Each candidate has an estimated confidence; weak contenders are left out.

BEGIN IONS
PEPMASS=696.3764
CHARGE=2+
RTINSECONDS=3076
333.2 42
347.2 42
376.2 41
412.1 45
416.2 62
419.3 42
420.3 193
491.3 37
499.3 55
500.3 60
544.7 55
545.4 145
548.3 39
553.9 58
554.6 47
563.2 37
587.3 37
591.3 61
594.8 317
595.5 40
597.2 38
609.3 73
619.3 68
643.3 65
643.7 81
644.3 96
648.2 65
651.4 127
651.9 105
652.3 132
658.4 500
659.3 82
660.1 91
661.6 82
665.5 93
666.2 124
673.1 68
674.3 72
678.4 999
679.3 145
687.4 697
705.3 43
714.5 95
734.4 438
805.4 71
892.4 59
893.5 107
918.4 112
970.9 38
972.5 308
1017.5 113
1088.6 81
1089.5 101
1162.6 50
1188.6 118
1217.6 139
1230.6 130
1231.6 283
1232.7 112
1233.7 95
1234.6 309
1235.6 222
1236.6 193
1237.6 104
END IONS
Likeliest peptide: [TMTpro]-DAQDALVAER - 99%
Chemical formula: C52[13C]7H99N15[15N]2O21 | Calculated monoisotopic mass: 1390.7377 Da | Mass error: +0.4 ppm | Explained intensity: 34% | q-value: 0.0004 | From protein: FtsK/SpoIIIE family protein, putative EssC component of Type VII secretion system (KY5_4642c, A0A291QD03) | Location: 367-376
Fragment assignments: 687.4: p-H2O++ | 658.4: y6 | 734.4: b4 | 972.5: y9 | 420.3: b1 | 1217.6: b9 | 1017.5: b7 | 918.4: b6 | 659.3: y6 iso1 | 1088.6: b8 | 805.4: b5 | 619.3: b3 | 591.3: a3 | 587.3: y5 | 491.3: b2

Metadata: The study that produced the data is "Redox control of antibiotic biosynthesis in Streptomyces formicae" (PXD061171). The sample comes from Streptomyces formicae. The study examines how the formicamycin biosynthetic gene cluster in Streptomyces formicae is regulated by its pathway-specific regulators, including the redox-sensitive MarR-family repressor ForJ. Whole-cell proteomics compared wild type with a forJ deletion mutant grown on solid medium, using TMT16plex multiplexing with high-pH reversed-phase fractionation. Sample details: material: whole-cell biomass; medium: SFM agar; time: 5 days growth. Protein digestion was performed with trypsin. Acquisition: CID on Orbitrap Eclipse. Fragment tolerance: 0.5 m/z.